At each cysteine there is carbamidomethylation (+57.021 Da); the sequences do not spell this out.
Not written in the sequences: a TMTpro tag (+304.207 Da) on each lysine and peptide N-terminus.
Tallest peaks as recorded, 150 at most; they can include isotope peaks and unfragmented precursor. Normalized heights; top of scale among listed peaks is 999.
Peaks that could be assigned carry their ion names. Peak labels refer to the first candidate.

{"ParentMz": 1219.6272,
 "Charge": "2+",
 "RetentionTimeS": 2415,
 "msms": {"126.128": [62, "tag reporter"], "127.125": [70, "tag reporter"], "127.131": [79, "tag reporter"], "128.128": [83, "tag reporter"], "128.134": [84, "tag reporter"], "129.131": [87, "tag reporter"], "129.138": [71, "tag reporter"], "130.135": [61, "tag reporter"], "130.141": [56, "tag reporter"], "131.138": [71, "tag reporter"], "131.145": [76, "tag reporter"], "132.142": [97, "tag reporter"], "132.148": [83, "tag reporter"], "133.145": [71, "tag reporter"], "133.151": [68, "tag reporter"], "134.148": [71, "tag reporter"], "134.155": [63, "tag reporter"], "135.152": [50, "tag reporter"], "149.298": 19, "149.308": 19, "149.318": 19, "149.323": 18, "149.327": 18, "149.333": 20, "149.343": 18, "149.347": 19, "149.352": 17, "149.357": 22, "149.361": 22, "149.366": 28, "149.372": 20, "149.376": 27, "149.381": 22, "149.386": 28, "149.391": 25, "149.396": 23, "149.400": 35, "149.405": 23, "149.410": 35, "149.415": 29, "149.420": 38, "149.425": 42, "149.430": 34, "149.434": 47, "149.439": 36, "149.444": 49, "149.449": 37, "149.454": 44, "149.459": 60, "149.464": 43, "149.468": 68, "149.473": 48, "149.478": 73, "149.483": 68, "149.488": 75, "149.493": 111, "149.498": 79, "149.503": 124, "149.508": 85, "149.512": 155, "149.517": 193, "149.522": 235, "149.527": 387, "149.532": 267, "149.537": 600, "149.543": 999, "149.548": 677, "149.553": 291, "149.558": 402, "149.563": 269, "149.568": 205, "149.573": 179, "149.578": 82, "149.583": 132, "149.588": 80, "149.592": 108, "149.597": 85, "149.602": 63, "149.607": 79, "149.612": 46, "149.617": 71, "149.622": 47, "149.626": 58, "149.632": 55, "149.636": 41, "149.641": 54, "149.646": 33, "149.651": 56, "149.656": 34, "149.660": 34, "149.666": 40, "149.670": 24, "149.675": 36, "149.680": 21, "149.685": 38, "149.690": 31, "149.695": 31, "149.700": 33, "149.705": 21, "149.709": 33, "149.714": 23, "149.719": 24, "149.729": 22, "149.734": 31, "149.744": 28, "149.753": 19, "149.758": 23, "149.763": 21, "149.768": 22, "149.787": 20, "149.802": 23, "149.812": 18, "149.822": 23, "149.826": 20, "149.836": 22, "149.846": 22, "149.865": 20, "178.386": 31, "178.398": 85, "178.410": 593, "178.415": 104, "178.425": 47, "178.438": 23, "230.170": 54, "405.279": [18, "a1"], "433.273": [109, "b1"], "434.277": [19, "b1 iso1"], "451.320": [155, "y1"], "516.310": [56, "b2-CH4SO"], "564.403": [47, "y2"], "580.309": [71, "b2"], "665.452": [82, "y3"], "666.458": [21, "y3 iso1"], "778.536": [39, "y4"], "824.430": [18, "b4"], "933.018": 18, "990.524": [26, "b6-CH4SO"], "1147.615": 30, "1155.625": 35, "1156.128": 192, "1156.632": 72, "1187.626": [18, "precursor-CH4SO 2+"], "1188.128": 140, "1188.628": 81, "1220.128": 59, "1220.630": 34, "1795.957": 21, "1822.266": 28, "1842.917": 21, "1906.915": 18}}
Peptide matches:
1. QM(ox)PFTEM(ox)SEENITIK: very likely, 90%
Monoisotopic mass: 2437.2366 Da | Precursor mass error: +1.3 ppm | Matched intensity: 16% | Cleavages seen: 7 of 14 | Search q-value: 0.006 | From protein: DNA mismatch repair protein Msh2 (MSH2, P43246) | Protein's organism: Homo sapiens | Stretches of unproven order: P3-F4, T5-N11

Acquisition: Organism: Homo sapiens. Digestion protease: trypsin. Instrument: Orbitrap Fusion Lumos; fragmentation: HCD.